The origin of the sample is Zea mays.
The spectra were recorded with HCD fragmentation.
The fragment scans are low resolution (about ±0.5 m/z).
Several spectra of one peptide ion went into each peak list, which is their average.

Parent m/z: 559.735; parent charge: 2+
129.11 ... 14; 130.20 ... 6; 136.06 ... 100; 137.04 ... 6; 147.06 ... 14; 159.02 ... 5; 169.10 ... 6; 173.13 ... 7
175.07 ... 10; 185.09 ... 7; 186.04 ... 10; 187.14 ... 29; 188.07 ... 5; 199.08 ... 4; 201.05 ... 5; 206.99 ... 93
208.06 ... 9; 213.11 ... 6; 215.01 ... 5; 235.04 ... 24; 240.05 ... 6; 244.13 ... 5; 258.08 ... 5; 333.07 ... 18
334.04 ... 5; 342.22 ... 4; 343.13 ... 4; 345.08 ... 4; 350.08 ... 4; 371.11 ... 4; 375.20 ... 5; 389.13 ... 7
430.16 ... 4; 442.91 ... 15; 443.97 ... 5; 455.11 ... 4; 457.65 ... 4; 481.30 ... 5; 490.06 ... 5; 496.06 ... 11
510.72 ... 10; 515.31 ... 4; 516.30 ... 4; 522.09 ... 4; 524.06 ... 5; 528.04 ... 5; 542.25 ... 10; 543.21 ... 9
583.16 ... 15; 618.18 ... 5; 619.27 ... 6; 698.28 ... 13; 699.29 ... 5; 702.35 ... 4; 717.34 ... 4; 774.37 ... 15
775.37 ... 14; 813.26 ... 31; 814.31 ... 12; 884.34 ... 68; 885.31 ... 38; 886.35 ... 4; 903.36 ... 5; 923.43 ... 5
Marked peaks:
147.06 → y1 +K
333.07 → y3 +GE
496.06 → y4 +Y
583.16 → y5 +S
698.28 → y6 +D
813.26 → y7 +D
884.34 → y8 +A
442.91 → y8²⁺
235.04 → b2 +AY
129.11 → y1-H2O
258.08 → y2-H2O
206.99 → a2
136.06 → immonium Y
699.29 → y6+i
814.31 → y7+i
885.31 → y8+i
ID: AYADDSYGEK, probability 99%
Modifications: none; Molecular formula: C48H67N11O20; Backbone bonds with an ion: 7 of 9